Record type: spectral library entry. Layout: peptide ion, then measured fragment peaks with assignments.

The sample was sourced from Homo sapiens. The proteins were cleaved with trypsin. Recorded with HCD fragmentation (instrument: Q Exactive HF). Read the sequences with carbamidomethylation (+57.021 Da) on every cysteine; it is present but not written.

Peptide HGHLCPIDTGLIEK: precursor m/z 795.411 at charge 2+
- mz 120.081 intensity 4229
- mz 129.102 intensity 7784 id y1-H2O
- mz 130.086 intensity 4685 id y1-NH3
- mz 136.076 intensity 2612
- mz 147.113 intensity 7597 id y1
- mz 175.119 intensity 1893
- mz 178.053 intensity 4519
- mz 195.088 intensity 10000 id b2
- mz 210.025 intensity 4366
- mz 223.156 intensity 2040 id HL-CO internal
- mz 240.134 intensity 2941
- mz 244.166 intensity 1920
- mz 251.150 intensity 4441 id HL internal
- mz 258.145 intensity 7022 id y2-H2O
- mz 276.155 intensity 6591 id y2
- mz 304.023 intensity 1884
- mz 308.173 intensity 1813 id GHL internal
- mz 314.136 intensity 8534 id b3-H2O
- mz 332.147 intensity 3722 id b3
- mz 336.166 intensity 2699
- mz 357.249 intensity 1684
- mz 389.239 intensity 4325 id y3
- mz 417.236 intensity 1839 id a4
- mz 445.231 intensity 4080 id b4
- mz 535.746 intensity 4219 id b10-H2O 2+
- mz 544.750 intensity 5472 id b10 2+
- mz 601.290 intensity 1720 id b11 2+
- mz 605.261 intensity 6756 id b5
- mz 660.393 intensity 7117 id y6
- mz 698.367 intensity 3892 id y12 2+
- mz 726.878 intensity 2332 id y13 2+
- mz 775.419 intensity 2241 id y7
- mz 786.404 intensity 4482 id p-H2O 2+
- mz 930.425 intensity 3260 id b8
- mz 985.555 intensity 8277 id y9
- mz 1088.494 intensity 4074 id b10
- mz 1145.587 intensity 6139 id y10
- mz 1201.575 intensity 5742 id b11
- mz 1258.674 intensity 2879 id y11
- mz 1314.668 intensity 2070 id b12
Match confidence: 99%

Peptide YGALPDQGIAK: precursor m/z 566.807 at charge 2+
- mz 120.081 intensity 5059
- mz 129.102 intensity 7881 id y1-H2O
- mz 130.065 intensity 1044
- mz 130.086 intensity 2976 id y1-NH3
- mz 136.076 intensity 6978 id immonium Y
- mz 143.081 intensity 1478
- mz 143.118 intensity 1153
- mz 147.113 intensity 4060 id y1
- mz 157.134 intensity 1827
- mz 160.043 intensity 1447
- mz 173.129 intensity 1567
- mz 175.119 intensity 2751
- mz 176.020 intensity 930
- mz 178.053 intensity 6362
- mz 187.144 intensity 1556
- mz 193.097 intensity 995 id a2
- mz 200.103 intensity 1279
- mz 201.123 intensity 2037 id y2-NH3
- mz 206.340 intensity 1256
- mz 210.025 intensity 4329
- mz 215.139 intensity 1586
- mz 218.150 intensity 1406 id y2
- mz 221.092 intensity 8105 id b2
- mz 244.165 intensity 1129
- mz 292.129 intensity 9189 id b3
- mz 304.014 intensity 1048
- mz 341.145 intensity 1038 id PDQ internal
- mz 364.700 intensity 1541 id y7 2+
- mz 377.218 intensity 936
- mz 398.167 intensity 1154 id PDQG internal
- mz 431.216 intensity 2566
- mz 483.257 intensity 1281
- mz 511.251 intensity 1058 id PDQGI internal
- mz 516.315 intensity 1737 id y5
- mz 643.350 intensity 919
- mz 728.393 intensity 10000 id y7
- mz 797.422 intensity 923
- mz 820.388 intensity 1285
- mz 841.474 intensity 1111 id y8
- mz 969.533 intensity 1039 id y10
Match confidence: 99%